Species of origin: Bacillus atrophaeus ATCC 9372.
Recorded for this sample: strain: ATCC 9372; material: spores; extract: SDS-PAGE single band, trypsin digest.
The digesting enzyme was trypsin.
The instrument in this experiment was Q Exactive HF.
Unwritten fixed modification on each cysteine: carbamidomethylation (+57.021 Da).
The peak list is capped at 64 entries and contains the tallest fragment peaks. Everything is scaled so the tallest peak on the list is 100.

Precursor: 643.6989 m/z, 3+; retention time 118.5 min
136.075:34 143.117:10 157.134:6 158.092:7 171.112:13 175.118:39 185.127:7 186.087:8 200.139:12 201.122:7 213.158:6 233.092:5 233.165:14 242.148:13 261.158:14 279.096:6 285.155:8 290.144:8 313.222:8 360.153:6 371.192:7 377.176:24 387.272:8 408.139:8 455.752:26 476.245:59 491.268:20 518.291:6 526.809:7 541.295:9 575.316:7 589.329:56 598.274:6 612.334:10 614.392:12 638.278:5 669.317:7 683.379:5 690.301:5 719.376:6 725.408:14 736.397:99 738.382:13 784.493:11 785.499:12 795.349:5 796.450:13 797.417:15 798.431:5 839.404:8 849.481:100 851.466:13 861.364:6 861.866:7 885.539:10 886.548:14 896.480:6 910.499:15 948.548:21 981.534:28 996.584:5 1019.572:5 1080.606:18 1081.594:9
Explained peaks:
| m/z | ion |
|---|---|
| 849.481 | y7 |
| 736.397 | y6 |
| 476.245 | y4 |
| 589.329 | y5 |
| 175.118 | y1 |
| 981.534 | b10 |
| 455.752 | b9++ |
| 377.176 | y3 |
| 948.548 | y8 |
| 491.268 | b10++ |
| 1080.606 | b11 |
| 910.499 | b9 |
| 233.165 | internal-LF-CO |
| 261.158 | internal-LF |
| 796.450 | b8 |
| 200.139 | internal-AK |
| 612.334 | b6 |
| 290.144 | y2 |
| 285.155 | internal-NAV |
| 313.222 | b3 |
| 186.087 | internal-AN |
| 185.127 | b2 |
| 158.092 | y1-NH3 |
| 719.376 | y6-NH3 |
| 360.153 | y3-NH3 |
| 213.158 | internal-VL |
| 157.134 | a2 |
Rank 1: IAKPSDIANAVLFLVSDR
Confidence: 99%
Modified residues: none
Elemental formula: C87H145N23O26
Theoretical neutral mass: 1928.0731 Da
Precursor error: +0.9 ppm
Intensity explained: 65%
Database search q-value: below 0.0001
From protein: 2,3-dihydro-2,3-dihydroxybenzoate dehydrogenase (BATR1942_13820, A0ABN3ZC78)
Position in protein: 225-242
Taxon: Bacillus atrophaeus
Precursor neutral mass: 1928.075 Da
Stretches of unproven order: I1-A2, P4-D6, I7-A8
Another precursor seems to contribute: VAAVEAEGDAQTGINIVLR, charge 3, m/z 642.68; its peaks: b2 171.112, b3 242.148, y3 387.272, b6 541.295, y5 614.392